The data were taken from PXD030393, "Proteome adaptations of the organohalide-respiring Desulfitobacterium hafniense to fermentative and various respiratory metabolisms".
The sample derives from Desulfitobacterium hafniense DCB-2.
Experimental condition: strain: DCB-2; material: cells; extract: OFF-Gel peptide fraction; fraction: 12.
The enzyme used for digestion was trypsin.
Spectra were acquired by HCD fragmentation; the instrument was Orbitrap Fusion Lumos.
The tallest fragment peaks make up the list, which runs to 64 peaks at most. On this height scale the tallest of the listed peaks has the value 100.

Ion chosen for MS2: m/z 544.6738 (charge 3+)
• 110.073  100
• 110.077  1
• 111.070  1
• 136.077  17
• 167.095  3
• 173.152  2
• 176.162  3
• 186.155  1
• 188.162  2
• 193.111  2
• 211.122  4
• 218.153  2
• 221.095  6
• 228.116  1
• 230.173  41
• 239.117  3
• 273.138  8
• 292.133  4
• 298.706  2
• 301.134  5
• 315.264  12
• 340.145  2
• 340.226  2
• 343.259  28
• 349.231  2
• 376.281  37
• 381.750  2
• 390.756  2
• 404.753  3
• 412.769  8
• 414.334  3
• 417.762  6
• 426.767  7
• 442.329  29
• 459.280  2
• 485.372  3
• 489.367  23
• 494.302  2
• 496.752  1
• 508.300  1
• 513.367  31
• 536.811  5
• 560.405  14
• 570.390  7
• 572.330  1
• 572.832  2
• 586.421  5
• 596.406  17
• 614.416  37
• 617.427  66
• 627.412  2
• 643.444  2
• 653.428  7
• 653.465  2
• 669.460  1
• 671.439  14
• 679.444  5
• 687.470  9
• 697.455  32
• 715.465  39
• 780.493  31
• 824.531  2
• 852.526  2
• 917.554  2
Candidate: [TMT6plex]-IVATTHYGALK[TMT6plex] - almost certain
Calculated mass: 1630.9812 Da
Precursor mass error: +11.2 ppm
Share of listed intensity explained: 88%
Cleavages seen: 10 of 10
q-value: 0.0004
Source protein: Endonuclease MutS2 (mutS2, B8G0M9)
Protein's organism: Desulfitobacterium hafniense
Peak annotations: 110.073 imm H, 136.077 imm Y, 211.122 int. TH-28, 221.095 int. YG, 230.173 whole tag, 239.117 int. TH, 273.138 int. HY-28, 292.133 int. YGA, 301.134 int. HY, 315.264 a1, 343.259 b1, 376.281 y1, 414.334 a2, 417.762 b6-18^2+, 426.767 b6^2+, 442.329 b2, 459.280 y6^2+, 485.372 a3, 489.367 y2, 508.300 b7^2+, 513.367 b3, 536.811 b8^2+, 560.405 y3, 572.330 b9^2+, 572.832 b9^2+ M+1, 586.421 a4, 596.406 b4-18, 614.416 b4, 617.427 y4, 687.470 a5, 697.455 b5-18, 715.465 b5, 780.493 y5, 824.531 a6, 852.526 b6, 917.554 y6